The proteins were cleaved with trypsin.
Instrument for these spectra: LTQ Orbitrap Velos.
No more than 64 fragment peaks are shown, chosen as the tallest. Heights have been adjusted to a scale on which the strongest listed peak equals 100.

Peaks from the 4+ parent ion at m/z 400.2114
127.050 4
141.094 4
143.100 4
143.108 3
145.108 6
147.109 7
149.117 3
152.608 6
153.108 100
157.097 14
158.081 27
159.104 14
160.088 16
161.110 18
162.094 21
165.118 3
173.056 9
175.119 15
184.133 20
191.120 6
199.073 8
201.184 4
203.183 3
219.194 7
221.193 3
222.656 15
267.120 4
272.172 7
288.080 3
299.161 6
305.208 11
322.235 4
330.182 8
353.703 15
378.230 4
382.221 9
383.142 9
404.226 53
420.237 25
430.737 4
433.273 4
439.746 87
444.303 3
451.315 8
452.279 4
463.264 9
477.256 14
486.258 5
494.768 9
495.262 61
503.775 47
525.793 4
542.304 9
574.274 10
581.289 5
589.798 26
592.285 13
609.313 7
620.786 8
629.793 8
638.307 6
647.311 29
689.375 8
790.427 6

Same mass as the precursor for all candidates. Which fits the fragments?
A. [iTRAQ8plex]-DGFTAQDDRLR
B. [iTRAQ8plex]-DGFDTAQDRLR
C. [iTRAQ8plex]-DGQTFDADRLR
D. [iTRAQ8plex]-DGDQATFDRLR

Select D ([iTRAQ8plex]-DGDQATFDRLR).

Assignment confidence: very high
Marked peaks: 173.06 int GD; 175.12 y1; 222.66 y3 2+; 353.70 y5 2+; 404.23 y6 2+; 420.24 b1; 430.74 y7-H2O 2+; 439.75 y7 2+; 444.30 y3; 477.26 b2; 494.77 y8-H2O 2+; 495.26 y8-NH3 2+; 503.78 y8 2+; 542.30 y4-NH3; 574.27 b3-H2O; 581.29 y10-NH3 2+; 589.80 y10 2+; 592.29 b3; 647.31 b9-NH3 2+; 689.38 y5-NH3; 790.43 y6-NH3